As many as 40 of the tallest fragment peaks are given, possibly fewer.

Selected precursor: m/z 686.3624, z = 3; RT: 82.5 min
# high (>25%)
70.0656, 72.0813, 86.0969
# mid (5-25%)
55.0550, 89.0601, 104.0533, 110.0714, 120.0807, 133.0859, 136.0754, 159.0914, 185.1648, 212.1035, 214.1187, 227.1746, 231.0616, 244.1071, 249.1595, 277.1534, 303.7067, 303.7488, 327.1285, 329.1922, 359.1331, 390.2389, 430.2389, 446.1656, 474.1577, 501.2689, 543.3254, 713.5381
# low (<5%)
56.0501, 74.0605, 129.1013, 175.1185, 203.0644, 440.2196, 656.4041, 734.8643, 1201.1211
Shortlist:
#1 N[Deamidated]DGWIYLIVPNDLLTGPR | 0.80
What each peak is: Imm-V at 72.0813, Imm-L/I at 86.0969, Imm-P at 70.0656, Imm-Y at 136.0754, Imm-W at 159.0914, internal IY at 277.1534, y4 at 430.2389, y5 at 543.3254, internal PND at 327.1285, internal IYL at 390.2389, y3 at 329.1922, internal GW at 244.1071, a4 at 446.1656, internal PN at 212.1035, b2 at 231.0616, internal IY-CO at 249.1595, internal LI at 227.1746, internal DGW at 359.1331, b4 at 474.1577, Imm-T at 74.0605, y6 at 656.4041, a2 at 203.0644, y1 at 175.1185

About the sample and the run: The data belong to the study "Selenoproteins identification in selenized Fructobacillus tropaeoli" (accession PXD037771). This one is from Fructobacillus tropaeoli. Conditions of this sample: strain: CRL 2034; material: cell-free extract; medium: MRSf; time: 24 h growth; extract: size-exclusion chromatography selenium peak fraction, trypsin digest. Digestion enzyme: trypsin. The instrument was Q Exactive HF, and the fragmentation method was HCD.